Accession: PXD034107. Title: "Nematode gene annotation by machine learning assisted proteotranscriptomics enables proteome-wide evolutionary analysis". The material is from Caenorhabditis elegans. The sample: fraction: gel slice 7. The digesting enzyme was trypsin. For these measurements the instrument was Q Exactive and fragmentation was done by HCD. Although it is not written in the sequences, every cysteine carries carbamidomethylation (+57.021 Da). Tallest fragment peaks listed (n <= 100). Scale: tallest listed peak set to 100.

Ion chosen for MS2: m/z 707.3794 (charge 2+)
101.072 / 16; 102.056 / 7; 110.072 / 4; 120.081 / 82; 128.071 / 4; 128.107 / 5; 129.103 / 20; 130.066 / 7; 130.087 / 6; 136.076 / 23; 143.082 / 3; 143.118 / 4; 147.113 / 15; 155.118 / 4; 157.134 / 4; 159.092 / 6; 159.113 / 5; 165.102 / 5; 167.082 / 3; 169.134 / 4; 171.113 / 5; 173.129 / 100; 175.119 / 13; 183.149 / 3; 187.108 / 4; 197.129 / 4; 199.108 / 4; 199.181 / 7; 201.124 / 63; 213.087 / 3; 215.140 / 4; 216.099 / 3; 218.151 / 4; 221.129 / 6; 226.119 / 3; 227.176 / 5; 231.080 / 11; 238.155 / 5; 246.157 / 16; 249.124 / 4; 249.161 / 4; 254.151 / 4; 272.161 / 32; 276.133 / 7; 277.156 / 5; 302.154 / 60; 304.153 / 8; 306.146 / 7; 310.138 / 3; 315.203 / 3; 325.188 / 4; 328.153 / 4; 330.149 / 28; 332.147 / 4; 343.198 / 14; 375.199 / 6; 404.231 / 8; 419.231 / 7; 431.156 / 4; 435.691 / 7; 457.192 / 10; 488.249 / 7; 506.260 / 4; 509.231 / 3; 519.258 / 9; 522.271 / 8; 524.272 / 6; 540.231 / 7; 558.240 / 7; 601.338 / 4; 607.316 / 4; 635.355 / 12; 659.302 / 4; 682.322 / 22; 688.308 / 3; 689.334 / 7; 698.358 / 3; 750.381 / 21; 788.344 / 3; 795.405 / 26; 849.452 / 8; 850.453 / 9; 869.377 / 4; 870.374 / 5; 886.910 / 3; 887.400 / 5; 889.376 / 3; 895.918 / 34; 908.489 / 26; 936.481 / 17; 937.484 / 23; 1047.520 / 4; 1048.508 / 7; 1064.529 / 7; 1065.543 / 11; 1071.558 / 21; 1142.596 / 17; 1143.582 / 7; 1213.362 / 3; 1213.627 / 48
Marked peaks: 129.103 y1-H2O | 130.087 y1-NH3 | 136.076 imm(Y) | 147.113 y1 | 159.092 imm(W) | 197.129 b2-H2O | 201.124 y2-NH3 | 215.140 b2 | 218.151 y2 | 254.151 b3-H2O | 272.161 b3 | 315.203 a4 | 325.188 b4-H2O | 343.198 b4 | 404.231 y3 | 488.249 b5-H2O | 506.260 b5 | 519.258 y4 | 601.338 b6-H2O | 682.322 y5 | 795.405 y6 | 908.489 y7 | 1071.558 y8 | 1142.596 y9
Matches:
1. TIGAYLLYDWAK - near certain, 99%
Elemental formula: C69H100N14O18; Theoretical neutral mass: 1412.7340 Da; Precursor error: +7.2 ppm; Intensity explained: 30%; Backbone bonds with an ion: 10 of 11; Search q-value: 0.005; Peptide ends: one end was not made by the enzyme; Order not shown by the fragments: T1-I2